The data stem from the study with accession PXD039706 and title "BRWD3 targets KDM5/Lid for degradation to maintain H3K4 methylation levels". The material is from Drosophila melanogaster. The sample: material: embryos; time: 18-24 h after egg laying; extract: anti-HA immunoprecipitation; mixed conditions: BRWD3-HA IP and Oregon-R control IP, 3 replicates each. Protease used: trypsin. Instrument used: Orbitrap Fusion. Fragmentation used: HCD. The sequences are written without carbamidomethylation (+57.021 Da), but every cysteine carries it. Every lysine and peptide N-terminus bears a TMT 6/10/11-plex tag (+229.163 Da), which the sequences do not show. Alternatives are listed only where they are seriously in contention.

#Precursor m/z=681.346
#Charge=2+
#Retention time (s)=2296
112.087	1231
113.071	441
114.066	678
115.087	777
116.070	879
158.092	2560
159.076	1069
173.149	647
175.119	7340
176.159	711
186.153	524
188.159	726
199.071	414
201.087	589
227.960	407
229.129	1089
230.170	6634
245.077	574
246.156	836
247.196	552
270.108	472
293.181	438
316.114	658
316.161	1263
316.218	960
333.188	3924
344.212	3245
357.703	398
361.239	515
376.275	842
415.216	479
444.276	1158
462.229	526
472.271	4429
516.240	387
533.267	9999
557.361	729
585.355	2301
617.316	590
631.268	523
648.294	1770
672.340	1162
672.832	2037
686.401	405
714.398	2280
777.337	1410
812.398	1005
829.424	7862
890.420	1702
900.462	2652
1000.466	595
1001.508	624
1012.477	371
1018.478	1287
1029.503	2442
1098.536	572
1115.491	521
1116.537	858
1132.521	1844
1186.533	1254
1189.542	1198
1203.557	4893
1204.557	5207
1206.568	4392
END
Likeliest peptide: NQLEDAESAR
Probability: 99%
Modified residues: only the fixed ones
Elemental formula: C52[13C]4H93N16[15N]O22
Theoretical neutral mass: 1360.6786 Da
Protein: Myosin heavy chain-like, isoform B (Mhcl, Q8INC3)
Position in protein: 1827-1836
Observed mass: 1360.677 Da
Stretches of unproven order: none
Explained peaks: 112.087 -> immonium R-NH3 | 158.092 -> y1-NH3+ | 159.076 -> internal SA | 175.119 -> y1+ | 201.087 -> internal AE | 229.129 -> y2-NH3+ | 230.170 -> intact tag | 245.077 -> internal ED | 246.156 -> y2+ | 316.114 -> internal EDA | 316.161 -> y3-NH3+ | 316.218 -> a1+ | 333.188 -> y3+ | 344.212 -> b1+ | 444.276 -> a2+ | 462.229 -> y4+ | 472.271 -> b2+ | 516.240 -> y5-NH3+ | 533.267 -> y5+ | 557.361 -> a3+ | 585.355 -> b3+ | 631.268 -> y6-NH3+ | 648.294 -> y6+ | 672.340 -> p-H2O++ | 672.832 -> p-NH3++ | 686.401 -> a4+ | 714.398 -> b4+ | 777.337 -> y7+ | 812.398 -> b5-NH3+ | 829.424 -> b5+ | 890.420 -> y8+ | 900.462 -> b6+ | 1000.466 -> y9-H2O+ | 1001.508 -> a7+ | 1012.477 -> b7-NH3+ | 1018.478 -> y9+ | 1029.503 -> b7+ | 1116.537 -> b8+